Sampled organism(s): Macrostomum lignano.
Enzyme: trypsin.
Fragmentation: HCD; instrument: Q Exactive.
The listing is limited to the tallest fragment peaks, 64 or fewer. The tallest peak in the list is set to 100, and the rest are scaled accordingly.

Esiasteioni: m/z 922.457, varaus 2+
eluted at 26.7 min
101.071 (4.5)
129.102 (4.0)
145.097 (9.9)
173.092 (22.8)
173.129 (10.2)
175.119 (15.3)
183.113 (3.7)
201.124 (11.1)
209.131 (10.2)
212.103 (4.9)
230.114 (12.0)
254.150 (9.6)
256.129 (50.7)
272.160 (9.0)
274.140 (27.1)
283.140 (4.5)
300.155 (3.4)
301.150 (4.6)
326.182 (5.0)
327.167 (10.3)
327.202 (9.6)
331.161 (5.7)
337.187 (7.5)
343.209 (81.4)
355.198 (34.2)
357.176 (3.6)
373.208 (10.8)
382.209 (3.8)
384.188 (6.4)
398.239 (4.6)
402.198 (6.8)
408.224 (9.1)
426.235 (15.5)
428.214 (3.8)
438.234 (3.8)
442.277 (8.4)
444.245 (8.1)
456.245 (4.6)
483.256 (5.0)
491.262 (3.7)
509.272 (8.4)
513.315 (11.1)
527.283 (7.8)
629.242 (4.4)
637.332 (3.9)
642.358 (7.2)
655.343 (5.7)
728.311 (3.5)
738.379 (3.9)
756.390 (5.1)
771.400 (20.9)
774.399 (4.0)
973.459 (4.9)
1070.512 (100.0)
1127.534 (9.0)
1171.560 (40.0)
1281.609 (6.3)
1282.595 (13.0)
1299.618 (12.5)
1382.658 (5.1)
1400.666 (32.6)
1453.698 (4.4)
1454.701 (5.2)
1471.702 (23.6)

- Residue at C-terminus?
  Residue: arginine (R).

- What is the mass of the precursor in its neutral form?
  The expression (m/z − 1.00728) × 2 evaluates to 1842.899 Da.

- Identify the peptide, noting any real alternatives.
  TATVATQTPSDEEAVPAR - confident, 99%

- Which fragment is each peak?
  101.071,imm Q
145.097,a2
173.092,b2
173.129,internal TV-CO
175.119,y1
183.113,internal TV-H2O
201.124,internal TV
212.103,internal TQ-H2O
230.114,internal TQ
254.150,internal ATV-H2O
256.129,b3-H2O
272.160,internal ATV
274.140,b3
283.140,internal ATQ-H2O
300.155,internal EAV
301.150,internal ATQ
326.182,y3-NH3
327.167,internal QTP
331.161,internal TQT
343.209,y3
355.198,b4-H2O
373.208,b4
402.198,internal ATQT
426.235,b5-H2O
428.214,internal TQTP
442.277,y4
444.245,b5
513.315,y5
527.283,b6-H2O
629.242,internal PSDEEA
642.358,y6
655.343,b7-H2O
756.390,b8-H2O
771.400,y7
774.399,b8
973.459,y9
1070.512,y10
1171.560,y11
1281.609,y12-H2O
1282.595,y12-NH3
1299.618,y12
1382.658,y13-H2O
1400.666,y13
1453.698,y14-H2O
1454.701,y14-H2O 13C
1471.702,y14

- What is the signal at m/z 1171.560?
  It is y11 at m/z 1171.560: the last 11 residues (TPSDEEAVPAR), charge 1+.

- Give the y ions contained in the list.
  y1, y3, y4, y5, y6, y7, y9, y10, y11, y12, y13 and y14.

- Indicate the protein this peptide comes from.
  Ion_trans domain-containing protein (A0A1I8IG77), residues 2572 to 2589 (shared; other genes: 3).

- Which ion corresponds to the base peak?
  It is y10 at m/z 1070.512: the last 10 residues (PSDEEAVPAR), charge 1+.